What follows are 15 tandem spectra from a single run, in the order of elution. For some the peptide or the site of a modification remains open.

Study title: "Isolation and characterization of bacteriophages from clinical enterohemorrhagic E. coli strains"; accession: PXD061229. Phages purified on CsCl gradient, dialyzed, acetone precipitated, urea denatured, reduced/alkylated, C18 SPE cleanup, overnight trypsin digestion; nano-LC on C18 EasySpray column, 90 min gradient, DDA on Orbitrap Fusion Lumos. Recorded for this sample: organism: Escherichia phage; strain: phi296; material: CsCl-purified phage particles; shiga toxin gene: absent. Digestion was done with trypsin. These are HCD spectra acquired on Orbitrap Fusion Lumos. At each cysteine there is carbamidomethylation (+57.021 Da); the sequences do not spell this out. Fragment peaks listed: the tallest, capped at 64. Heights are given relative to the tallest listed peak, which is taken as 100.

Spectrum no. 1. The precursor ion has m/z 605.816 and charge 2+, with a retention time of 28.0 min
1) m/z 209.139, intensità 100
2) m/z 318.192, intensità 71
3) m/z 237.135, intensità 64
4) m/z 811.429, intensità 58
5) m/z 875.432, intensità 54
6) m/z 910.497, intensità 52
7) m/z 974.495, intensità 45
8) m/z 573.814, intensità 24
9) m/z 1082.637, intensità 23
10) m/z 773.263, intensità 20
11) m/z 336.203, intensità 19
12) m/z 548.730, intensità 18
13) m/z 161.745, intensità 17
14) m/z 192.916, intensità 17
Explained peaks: a2 (209.139), b2 (237.135), b3-H2O (318.192), b3 (336.203), precursor-CH4SO++ (573.814), y7-CH4SO (811.429), y7 (875.432), y8-CH4SO (910.497), y8 (974.495)
Candidates:
1) HVVPM[+15.9949]DVIER [0.60]
Observed mass: 1209.617 Da

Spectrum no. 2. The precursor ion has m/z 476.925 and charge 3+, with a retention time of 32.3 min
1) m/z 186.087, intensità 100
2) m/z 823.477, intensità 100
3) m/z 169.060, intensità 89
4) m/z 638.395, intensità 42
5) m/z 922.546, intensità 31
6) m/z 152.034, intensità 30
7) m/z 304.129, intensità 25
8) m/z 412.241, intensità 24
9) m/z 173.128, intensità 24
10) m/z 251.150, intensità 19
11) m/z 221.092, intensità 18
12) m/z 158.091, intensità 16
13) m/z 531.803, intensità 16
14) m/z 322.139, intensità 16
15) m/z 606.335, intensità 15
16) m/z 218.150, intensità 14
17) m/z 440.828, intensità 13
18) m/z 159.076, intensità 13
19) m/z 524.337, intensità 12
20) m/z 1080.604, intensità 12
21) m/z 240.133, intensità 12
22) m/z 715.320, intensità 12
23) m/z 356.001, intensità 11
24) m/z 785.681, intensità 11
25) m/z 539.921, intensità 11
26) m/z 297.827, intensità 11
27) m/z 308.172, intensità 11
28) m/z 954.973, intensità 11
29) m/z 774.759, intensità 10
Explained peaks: a2 (158.091), int. GT (159.076), b2-NH3 (169.060), b2 (186.087), y2 (218.150), int. YG (221.092), int. LH (251.150), int. YGT-H2O (304.129), int. GLH (308.172), int. YGT (322.139), y8++ (412.241), y11-H2O++ (531.803), y6 (638.395), y8 (823.477), y9 (922.546), y11 (1080.604)
Candidates:
1) GQYGTVGQGLHIAK [0.90]
Calculated mass: 1427.7521 Da; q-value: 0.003; Observed mass: 1427.753 Da

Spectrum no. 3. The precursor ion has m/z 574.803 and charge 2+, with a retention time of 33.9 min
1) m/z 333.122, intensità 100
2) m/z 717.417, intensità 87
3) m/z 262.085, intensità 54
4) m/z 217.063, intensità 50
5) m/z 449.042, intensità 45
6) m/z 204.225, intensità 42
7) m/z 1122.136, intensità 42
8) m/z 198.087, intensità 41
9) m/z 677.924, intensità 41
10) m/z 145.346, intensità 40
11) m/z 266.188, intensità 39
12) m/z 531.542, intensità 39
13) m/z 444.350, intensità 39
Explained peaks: b2-CH4SO (198.087), b2 (262.085), b3 (333.122), y6 (717.417)
Candidates:
1) M[+15.9949]NAVLTELNK [0.90]
Calculated mass: 1147.5907 Da; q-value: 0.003; Observed mass: 1147.591 Da

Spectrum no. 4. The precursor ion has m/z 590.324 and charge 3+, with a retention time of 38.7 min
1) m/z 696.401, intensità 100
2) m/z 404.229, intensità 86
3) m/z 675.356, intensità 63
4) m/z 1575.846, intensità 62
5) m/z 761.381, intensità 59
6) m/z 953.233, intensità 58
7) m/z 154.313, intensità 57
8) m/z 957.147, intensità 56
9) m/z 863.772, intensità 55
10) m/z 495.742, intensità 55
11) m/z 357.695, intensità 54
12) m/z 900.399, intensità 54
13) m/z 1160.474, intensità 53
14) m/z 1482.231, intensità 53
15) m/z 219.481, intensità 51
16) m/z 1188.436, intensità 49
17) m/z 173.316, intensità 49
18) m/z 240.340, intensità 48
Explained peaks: y3 (404.229), b7 (696.401), y6 (761.381)
Candidates:
1) VKPTAAQIAQEEVAWK [0.60]
Observed mass: 1767.950 Da

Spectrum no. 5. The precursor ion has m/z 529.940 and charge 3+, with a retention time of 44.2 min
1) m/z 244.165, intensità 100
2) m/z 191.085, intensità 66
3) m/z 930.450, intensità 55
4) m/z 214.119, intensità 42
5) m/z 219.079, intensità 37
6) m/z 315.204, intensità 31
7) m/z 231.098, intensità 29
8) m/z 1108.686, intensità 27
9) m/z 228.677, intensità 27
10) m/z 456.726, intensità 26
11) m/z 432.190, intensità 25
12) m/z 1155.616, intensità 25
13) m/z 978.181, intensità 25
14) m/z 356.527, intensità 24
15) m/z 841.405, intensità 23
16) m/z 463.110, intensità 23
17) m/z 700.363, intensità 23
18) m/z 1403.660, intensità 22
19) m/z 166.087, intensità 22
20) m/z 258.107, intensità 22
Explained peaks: a2 (191.085), int. VN (214.119), b2 (219.079), int. TE (231.098), y2 (244.165), int. EQ (258.107), y3 (315.204), b4 (432.190), y8-H2O++ (456.726), y6 (700.363), y8 (930.450)
Candidates:
1) SMVNILTEQQEAPK [0.90]
Calculated mass: 1586.7974 Da; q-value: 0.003; Observed mass: 1586.798 Da

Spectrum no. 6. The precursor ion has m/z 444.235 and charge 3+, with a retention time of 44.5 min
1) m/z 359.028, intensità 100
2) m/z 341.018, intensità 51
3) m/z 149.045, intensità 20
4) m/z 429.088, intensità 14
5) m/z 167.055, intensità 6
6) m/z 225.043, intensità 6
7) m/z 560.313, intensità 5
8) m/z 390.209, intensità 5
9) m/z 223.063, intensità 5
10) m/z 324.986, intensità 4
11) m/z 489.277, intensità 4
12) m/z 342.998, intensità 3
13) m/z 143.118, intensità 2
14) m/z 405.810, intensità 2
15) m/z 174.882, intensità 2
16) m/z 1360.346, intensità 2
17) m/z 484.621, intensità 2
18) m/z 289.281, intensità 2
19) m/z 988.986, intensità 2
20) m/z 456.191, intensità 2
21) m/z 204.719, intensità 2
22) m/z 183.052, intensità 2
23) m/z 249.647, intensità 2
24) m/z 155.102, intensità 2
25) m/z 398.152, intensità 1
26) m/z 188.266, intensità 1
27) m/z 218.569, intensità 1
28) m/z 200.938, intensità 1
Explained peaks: y4 (390.209), b4-NH3 (456.191), y5 (489.277), y6 (560.313)
Candidates:
1) NNLMQAVAVASGR [0.90]
Calculated mass: 1329.6823 Da; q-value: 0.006; Observed mass: 1329.683 Da

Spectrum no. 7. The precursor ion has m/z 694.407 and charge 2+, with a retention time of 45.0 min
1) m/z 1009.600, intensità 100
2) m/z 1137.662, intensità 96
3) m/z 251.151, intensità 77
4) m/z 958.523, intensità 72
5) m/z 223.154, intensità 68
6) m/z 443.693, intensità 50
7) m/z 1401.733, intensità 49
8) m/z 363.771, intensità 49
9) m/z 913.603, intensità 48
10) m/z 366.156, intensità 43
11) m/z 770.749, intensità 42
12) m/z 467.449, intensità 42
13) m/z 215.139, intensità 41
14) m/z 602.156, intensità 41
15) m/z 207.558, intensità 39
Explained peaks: a2 (223.154), b2 (251.151), y9 (1009.600), y11 (1137.662)
Candidates:
1) HLGAPDLPLVISR [0.60]
Observed mass: 1386.799 Da

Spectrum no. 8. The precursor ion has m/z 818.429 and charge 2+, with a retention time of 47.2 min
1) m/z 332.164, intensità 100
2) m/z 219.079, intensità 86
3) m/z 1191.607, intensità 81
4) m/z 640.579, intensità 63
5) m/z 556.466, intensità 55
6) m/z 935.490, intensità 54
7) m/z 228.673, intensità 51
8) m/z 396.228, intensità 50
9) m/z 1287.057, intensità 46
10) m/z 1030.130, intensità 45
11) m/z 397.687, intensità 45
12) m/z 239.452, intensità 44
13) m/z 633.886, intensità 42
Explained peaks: b2 (219.079), b3 (332.164), y9 (935.490), y12 (1191.607)
Candidates:
1) AM[+15.9949]LLGAQALANAYGQK [0.90]
Calculated mass: 1634.8450 Da; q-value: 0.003; Observed mass: 1634.843 Da

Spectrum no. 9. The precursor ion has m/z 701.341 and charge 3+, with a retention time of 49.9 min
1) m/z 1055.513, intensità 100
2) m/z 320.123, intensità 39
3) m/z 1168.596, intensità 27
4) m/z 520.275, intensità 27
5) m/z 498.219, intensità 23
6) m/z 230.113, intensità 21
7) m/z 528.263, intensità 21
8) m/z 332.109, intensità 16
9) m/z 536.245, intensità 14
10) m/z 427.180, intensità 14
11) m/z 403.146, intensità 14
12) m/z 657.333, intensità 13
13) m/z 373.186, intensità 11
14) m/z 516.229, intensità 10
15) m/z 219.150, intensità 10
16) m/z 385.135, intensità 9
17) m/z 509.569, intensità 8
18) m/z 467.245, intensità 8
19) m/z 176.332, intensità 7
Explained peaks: b3 (320.123), int. DDT (332.109), int. ADDT (403.146), y4 (520.275), y9++ (528.263), int. PTAEH (536.245), y5 (657.333), y9 (1055.513), y10 (1168.596)
Candidates:
1) GDFVADDTILPTAEHPEFK [0.90]
Calculated mass: 2101.0004 Da; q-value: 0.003; Observed mass: 2101.001 Da

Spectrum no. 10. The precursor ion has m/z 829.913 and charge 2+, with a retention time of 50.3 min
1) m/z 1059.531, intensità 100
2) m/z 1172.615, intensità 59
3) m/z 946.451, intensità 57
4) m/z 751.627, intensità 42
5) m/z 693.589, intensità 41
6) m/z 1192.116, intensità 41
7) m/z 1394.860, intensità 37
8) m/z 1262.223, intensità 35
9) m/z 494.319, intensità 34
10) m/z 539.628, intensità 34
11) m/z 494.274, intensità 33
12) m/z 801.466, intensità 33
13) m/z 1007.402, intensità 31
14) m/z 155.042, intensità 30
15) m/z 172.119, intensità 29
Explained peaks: y8 (946.451), y9 (1059.531), y10 (1172.615)
Candidates:
1) EAASQLLNELDEQAK [0.60]
Observed mass: 1657.811 Da

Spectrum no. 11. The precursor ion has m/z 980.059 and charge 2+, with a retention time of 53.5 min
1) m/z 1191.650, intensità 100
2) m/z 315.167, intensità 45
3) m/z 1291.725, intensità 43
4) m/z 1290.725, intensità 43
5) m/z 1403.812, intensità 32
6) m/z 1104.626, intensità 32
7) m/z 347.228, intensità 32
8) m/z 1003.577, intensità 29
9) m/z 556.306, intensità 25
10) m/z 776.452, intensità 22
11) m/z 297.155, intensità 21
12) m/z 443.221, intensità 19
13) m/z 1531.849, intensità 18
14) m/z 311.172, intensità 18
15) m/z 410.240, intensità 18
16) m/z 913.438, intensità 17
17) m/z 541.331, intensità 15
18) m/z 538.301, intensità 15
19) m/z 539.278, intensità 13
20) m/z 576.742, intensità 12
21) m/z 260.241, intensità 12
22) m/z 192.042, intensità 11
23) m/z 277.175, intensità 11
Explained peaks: b3-H2O (297.155), b3 (315.167), y3 (347.228), b4-H2O (410.240), b5-H2O (538.301), b5-NH3 (539.278), b5 (556.306), y8 (776.452), y11 (1003.577), y12 (1104.626), y13 (1191.650), y14 (1290.725), y14 M+1 (1291.725), y15 (1403.812)
Candidates:
1) INSLQLVSTGGLGTATVSIK [0.90]
Calculated mass: 1958.1048 Da; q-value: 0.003; Observed mass: 1958.103 Da

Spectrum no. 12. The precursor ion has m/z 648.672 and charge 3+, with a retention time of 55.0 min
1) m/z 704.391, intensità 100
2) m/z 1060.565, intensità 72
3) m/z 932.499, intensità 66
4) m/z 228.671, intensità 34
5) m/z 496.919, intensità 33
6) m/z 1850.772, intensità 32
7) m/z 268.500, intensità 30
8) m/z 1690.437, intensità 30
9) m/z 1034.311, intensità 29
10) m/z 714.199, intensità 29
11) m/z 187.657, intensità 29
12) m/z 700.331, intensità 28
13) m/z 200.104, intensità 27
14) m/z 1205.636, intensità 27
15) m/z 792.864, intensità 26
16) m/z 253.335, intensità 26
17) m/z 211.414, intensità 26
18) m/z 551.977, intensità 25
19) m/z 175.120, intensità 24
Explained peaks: y1 (175.120), b2 (200.104), b7 (700.331), y6 (704.391), y8 (932.499), y9 (1060.565)
Candidates:
1) AQSPSTQAIQDLSESLIR [0.90]
Calculated mass: 1942.9960 Da; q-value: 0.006; Observed mass: 1942.994 Da

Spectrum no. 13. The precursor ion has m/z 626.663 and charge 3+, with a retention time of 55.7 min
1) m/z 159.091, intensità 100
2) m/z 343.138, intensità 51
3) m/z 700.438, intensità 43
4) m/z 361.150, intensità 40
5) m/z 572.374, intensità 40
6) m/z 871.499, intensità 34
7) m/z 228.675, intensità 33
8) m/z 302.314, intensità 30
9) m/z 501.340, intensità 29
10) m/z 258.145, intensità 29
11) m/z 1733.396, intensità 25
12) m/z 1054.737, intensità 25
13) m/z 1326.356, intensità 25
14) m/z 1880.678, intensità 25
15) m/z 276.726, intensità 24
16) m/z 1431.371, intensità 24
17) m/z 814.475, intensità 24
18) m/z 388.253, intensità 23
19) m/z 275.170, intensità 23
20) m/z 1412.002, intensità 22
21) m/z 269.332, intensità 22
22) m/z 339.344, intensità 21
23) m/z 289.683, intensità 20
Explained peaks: immonium W (159.091), y2-NH3 (258.145), y2 (275.170), b3-H2O (343.138), b3 (361.150), y3 (388.253), y4 (501.340), y5 (572.374), y7 (700.438), y8 (814.475), y9 (871.499)
Candidates:
1) SSWVLEYAAGNGAALLQK [0.90]
Calculated mass: 1876.9683 Da; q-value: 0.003; Observed mass: 1876.967 Da

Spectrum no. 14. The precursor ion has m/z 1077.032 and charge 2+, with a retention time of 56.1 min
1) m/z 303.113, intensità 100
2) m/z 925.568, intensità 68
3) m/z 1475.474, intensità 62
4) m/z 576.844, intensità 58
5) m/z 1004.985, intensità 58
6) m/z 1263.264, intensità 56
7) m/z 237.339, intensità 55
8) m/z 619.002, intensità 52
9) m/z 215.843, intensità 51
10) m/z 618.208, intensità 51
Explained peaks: b3 (303.113), y8 (925.568)
Candidates:
1) ACAYYDGDQLAPEVIQVLK [0.60]
Observed mass: 2152.049 Da

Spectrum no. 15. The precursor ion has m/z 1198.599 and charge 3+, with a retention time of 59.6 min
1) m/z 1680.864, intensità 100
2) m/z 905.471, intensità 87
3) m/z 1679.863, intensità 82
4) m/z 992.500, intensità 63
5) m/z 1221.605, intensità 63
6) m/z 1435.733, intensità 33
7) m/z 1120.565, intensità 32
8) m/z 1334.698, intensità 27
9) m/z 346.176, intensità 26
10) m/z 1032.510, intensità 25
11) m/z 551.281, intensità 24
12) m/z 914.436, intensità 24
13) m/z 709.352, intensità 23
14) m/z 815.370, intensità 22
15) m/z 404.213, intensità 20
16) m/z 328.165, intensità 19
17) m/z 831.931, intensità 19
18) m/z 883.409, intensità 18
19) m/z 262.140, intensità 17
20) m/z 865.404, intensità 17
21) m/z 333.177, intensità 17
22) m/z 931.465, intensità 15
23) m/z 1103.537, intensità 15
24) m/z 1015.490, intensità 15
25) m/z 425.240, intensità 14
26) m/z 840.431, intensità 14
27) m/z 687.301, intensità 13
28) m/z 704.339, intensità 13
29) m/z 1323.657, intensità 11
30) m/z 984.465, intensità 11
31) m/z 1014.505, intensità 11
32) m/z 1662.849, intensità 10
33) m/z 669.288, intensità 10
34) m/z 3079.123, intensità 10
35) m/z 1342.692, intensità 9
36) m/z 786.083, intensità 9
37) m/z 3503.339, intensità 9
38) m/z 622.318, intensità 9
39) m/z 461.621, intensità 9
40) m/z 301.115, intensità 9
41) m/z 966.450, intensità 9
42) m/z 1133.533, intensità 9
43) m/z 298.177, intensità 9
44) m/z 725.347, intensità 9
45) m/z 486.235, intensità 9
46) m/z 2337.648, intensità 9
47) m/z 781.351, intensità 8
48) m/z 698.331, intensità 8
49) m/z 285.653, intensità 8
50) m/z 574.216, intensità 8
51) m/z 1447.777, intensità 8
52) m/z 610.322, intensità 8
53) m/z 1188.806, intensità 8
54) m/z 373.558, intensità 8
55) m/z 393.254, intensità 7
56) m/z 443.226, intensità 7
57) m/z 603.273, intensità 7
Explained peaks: y2 (262.140), int. VTP (298.177), int. DGQ (301.115), y3 (333.177), y7-H2O++ (346.176), y4 (404.213), int. PVID (425.240), int. NSLQ (443.226), y5 (551.281), int. PVIDGQ (610.322), y6 (622.318), b7-NH3 (687.301), b7 (704.339), y7 (709.352), b8-NH3 (815.370), y16-NH3++ (831.931), y16++ (840.431), y9 (905.471), b9-NH3 (914.436), b9 (931.465), y10 (992.500), b10-H2O (1014.505), b10-NH3 (1015.490), b10 (1032.510), y11-NH3 (1103.537), y11 (1120.565), y12 (1221.605), y26-NH3++ (1323.657), y13 (1334.698), y14 (1435.733), y16-NH3 (1662.849), y16 (1679.863), y16 M+1 (1680.864)
Candidates:
1) FAGNNSLQVTPVIDGQDGTPFTLTQSPVSAFAADK [0.90]
Calculated mass: 3592.7686 Da; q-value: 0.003; Observed mass: 3592.775 Da